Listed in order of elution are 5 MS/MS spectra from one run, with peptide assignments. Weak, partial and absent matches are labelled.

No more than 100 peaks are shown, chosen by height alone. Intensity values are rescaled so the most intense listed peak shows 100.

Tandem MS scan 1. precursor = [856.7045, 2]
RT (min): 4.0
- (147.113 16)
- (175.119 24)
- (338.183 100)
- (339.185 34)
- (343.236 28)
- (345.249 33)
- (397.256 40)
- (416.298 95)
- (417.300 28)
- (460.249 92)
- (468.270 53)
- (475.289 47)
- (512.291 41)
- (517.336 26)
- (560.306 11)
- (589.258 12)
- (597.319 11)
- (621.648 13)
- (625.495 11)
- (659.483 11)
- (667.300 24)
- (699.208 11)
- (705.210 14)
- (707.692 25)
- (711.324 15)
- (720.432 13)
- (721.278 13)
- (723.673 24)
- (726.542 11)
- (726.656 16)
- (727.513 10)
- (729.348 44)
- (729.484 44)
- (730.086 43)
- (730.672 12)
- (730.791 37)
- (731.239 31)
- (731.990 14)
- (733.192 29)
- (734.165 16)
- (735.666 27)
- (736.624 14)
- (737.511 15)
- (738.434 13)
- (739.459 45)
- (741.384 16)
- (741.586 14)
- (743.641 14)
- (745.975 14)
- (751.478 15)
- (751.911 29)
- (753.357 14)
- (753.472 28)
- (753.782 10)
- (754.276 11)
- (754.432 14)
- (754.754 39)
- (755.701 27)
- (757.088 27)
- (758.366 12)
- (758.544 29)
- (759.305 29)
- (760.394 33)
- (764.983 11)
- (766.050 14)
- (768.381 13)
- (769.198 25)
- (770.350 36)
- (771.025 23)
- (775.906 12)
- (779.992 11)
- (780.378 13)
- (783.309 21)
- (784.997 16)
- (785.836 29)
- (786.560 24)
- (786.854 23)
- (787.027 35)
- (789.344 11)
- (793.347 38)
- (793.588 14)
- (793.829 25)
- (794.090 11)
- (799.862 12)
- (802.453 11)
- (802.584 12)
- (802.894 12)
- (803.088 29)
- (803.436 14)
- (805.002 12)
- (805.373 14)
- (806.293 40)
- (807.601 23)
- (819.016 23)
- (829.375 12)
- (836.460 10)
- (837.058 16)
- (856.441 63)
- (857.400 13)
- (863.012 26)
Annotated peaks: nothing assigned
Proposed peptides: no peptide assigned

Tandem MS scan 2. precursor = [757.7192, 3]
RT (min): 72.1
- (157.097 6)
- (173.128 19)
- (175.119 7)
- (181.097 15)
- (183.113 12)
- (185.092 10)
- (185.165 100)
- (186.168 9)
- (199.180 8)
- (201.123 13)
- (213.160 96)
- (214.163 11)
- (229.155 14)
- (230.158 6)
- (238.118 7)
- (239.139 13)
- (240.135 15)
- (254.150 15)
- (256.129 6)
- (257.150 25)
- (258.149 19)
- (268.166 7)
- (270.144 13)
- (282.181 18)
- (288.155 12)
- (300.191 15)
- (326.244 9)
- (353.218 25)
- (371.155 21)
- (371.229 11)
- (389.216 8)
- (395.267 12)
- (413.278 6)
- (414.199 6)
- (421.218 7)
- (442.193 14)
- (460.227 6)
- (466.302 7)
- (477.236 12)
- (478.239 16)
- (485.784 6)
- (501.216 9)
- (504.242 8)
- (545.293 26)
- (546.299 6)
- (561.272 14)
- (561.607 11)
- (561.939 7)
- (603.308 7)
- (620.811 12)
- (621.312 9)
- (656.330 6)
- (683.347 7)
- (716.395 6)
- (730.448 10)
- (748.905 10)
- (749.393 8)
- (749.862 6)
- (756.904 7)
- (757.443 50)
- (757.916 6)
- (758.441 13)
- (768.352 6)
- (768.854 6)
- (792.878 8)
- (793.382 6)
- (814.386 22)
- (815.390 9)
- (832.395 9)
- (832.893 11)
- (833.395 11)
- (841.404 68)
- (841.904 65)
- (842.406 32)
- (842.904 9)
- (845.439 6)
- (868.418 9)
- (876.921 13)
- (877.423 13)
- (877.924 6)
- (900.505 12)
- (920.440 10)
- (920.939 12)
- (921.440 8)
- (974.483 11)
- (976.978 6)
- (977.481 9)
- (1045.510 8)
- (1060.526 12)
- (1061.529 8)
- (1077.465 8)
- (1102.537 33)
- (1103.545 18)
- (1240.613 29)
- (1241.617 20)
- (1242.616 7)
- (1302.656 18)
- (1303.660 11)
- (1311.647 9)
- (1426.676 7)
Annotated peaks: nothing assigned
Proposed peptides: none found

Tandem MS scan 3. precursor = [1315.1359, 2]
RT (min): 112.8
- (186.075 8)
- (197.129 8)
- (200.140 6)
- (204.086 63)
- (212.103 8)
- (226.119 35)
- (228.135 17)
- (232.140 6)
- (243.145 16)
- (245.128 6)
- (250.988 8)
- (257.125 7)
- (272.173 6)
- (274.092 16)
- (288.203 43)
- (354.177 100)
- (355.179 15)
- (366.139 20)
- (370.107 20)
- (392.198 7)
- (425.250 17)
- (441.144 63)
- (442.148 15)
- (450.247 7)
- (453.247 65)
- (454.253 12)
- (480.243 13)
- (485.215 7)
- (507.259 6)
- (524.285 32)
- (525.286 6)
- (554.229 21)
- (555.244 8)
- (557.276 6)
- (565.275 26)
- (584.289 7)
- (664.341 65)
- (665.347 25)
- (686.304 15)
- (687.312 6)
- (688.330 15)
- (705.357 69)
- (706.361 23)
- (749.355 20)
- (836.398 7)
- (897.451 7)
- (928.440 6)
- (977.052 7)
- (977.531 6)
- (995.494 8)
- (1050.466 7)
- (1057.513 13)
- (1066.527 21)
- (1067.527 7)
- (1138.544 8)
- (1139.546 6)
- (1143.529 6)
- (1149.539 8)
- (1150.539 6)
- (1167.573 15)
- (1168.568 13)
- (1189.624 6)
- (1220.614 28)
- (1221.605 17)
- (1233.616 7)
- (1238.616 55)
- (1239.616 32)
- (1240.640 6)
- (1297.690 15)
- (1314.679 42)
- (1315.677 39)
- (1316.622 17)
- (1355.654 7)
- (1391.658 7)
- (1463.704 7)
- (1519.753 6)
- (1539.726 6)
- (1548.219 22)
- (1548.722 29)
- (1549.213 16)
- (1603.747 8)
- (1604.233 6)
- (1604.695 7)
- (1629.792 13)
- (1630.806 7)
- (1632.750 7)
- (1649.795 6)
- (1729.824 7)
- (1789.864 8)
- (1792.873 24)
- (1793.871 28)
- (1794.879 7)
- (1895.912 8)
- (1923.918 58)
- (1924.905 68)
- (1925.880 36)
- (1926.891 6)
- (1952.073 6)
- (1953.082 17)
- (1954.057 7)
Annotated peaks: nothing assigned
Proposed peptides: unidentified

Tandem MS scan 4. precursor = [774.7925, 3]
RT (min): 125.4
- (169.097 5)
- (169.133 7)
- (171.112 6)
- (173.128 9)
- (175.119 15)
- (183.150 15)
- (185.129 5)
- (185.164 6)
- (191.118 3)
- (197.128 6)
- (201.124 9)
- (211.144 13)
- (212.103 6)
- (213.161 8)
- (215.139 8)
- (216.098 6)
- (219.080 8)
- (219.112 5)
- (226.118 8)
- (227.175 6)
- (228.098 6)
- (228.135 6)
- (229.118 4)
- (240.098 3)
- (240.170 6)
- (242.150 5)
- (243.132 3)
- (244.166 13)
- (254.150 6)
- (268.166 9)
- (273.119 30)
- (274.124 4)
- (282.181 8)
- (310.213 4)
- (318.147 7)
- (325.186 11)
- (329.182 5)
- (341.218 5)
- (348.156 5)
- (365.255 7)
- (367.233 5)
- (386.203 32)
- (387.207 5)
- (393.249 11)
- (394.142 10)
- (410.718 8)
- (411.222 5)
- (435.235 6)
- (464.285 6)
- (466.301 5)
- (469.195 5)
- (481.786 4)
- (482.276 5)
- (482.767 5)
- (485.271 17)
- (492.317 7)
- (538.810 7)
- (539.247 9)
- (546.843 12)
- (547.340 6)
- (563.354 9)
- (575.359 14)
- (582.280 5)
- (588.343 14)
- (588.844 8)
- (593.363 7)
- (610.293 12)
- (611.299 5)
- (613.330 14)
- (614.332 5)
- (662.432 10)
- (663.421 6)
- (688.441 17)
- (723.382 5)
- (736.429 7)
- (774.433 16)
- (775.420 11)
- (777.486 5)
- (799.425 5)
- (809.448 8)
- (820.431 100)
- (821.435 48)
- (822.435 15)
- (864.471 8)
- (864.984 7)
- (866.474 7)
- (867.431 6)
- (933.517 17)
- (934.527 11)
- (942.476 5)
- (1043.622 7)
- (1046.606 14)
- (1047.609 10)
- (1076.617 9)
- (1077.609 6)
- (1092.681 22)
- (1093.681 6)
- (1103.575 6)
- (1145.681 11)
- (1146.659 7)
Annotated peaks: nothing assigned
Proposed peptides: no confident match

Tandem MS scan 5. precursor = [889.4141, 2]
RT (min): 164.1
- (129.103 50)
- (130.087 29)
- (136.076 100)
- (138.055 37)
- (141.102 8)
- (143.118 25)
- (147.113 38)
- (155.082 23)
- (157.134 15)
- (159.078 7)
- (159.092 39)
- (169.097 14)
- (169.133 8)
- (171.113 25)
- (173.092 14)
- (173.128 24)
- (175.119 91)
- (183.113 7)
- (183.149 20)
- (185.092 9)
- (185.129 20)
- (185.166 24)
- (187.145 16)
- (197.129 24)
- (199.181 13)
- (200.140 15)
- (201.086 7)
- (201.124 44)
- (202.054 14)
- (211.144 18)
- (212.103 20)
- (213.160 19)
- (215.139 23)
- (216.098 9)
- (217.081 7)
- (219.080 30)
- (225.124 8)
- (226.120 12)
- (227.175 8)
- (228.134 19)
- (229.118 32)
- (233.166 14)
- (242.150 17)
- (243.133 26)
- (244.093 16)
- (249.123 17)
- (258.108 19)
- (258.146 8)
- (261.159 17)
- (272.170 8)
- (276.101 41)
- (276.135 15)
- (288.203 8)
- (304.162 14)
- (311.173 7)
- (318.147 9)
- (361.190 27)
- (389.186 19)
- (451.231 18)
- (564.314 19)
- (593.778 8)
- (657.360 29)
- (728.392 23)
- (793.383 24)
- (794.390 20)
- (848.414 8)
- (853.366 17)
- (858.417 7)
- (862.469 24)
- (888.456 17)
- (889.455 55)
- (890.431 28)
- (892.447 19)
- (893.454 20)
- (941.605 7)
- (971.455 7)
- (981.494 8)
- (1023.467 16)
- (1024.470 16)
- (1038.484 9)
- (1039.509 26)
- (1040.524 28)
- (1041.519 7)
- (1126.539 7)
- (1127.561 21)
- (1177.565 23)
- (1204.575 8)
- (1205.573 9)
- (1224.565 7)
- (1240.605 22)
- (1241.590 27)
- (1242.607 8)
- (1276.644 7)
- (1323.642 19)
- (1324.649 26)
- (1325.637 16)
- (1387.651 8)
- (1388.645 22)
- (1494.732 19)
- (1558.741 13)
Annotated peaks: nothing assigned
Proposed peptides: no confident match

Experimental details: Sample species: Homo sapiens. Digestion: trypsin. The instrument in this experiment was Q Exactive Plus; ions were fragmented by HCD.